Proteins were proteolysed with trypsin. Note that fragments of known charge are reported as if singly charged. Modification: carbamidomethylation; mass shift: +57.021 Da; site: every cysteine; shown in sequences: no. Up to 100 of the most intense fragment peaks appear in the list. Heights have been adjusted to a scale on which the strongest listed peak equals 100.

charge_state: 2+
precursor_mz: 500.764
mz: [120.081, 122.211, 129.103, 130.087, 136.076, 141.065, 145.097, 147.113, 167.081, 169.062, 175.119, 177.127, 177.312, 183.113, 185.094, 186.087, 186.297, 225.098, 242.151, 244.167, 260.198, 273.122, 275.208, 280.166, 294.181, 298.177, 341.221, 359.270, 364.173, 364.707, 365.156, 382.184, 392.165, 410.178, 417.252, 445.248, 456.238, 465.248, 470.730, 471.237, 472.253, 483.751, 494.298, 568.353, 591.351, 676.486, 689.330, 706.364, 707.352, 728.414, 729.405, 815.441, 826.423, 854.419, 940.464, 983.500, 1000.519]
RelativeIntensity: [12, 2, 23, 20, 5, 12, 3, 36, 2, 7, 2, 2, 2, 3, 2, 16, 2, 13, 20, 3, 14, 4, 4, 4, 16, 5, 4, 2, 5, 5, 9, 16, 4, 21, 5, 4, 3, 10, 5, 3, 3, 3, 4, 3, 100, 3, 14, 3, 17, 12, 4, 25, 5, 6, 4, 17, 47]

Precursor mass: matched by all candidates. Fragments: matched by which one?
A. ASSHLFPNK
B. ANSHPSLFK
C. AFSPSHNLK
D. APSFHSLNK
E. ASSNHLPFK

Best fit: B
Matches (b and y ions) = 3 for A, 13 for B, 4 for C, 3 for D and 5 for E.

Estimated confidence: 99%
Identified fragments: {"120.081": "F immonium", "129.103": "y1-H2O", "130.087": "y1-NH3", "147.113": "y1", "167.081": "internal PS-H2O", "169.062": "b2-NH3", "185.094": "internal PS", "186.087": "b2", "225.098": "internal SH", "273.122": "b3", "280.166": "internal PSL-H2O", "294.181": "y2", "298.177": "internal PSL", "364.707": "y6^2", "382.184": "a4", "392.165": "b4-H2O", "410.178": "b4", "445.248": "internal PSLF", "456.238": "y8-H2O^2", "465.248": "y8^2", "494.298": "y4", "591.351": "y5", "689.330": "b7-H2O", "707.352": "b7", "728.414": "y6", "815.441": "y7", "826.423": "a8", "854.419": "b8", "1000.519": "prec"}